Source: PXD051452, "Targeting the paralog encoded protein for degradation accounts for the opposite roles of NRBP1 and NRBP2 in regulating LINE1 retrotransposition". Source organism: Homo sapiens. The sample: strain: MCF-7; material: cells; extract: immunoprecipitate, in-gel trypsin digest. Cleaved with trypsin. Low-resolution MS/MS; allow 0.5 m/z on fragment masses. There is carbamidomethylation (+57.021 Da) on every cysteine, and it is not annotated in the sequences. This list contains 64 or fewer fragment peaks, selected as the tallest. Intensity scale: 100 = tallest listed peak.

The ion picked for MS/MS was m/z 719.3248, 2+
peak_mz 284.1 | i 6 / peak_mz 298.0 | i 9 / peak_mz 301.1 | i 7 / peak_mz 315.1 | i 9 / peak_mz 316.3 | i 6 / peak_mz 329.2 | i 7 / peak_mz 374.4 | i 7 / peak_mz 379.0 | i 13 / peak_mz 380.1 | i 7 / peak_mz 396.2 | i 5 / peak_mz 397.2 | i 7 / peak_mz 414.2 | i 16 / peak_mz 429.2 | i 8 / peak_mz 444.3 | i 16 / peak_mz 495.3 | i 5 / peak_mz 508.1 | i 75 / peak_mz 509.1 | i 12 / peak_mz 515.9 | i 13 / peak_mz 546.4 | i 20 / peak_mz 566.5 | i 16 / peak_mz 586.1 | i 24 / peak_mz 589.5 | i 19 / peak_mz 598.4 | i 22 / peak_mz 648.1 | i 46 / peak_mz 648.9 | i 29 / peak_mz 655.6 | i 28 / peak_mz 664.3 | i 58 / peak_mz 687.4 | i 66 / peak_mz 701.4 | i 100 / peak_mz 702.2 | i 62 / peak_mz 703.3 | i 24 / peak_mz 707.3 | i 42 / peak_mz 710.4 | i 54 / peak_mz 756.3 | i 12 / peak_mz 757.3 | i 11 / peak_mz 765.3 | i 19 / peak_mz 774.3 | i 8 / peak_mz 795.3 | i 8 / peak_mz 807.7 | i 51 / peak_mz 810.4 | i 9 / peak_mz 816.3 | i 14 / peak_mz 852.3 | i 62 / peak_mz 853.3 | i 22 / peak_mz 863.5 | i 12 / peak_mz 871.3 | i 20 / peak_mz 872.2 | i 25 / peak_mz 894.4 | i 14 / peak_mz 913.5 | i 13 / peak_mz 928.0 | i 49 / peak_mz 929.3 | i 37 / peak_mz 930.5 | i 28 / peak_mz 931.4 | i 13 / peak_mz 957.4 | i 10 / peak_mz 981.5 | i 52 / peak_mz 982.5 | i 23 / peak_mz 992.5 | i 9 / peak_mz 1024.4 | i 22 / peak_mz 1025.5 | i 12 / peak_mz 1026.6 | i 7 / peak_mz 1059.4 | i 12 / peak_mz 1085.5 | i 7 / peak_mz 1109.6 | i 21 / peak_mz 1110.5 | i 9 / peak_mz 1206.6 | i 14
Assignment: AAWQESTGVEM(+15.99)GR [0.99]
Modifications: oxidation on M11 | Chemical formula: C59H92N18O22S | Calculated mass: 1436.6354 Da | Mass error: -0.3 ppm | Explained intensity: 39% | Backbone bonds with an ion: 9 of 12 | From protein: Insulin receptor substrate 1 (IRS1, P35568) | Observed mass: 1436.635 Da | Stretches of unproven order: G8-V9, G12-R13
What each peak is: 301.1: a3; 329.2: b3; 374.4: y7-H2O++; 379.0: y3; 429.2: a4; 508.1: y4; 509.1: y4 13C; 586.1: b5; 648.1: y11++; 664.3: y6; 710.4: prec-H2O++; 756.3: b7-H2O; 765.3: y7; 774.3: b7; 852.3: y8; 853.3: y8 13C; 913.5: b9-NH3; 981.5: y9; 982.5: y9 13C; 1059.4: b10; 1109.6: y10; 1110.5: y10 13C; 1206.6: b11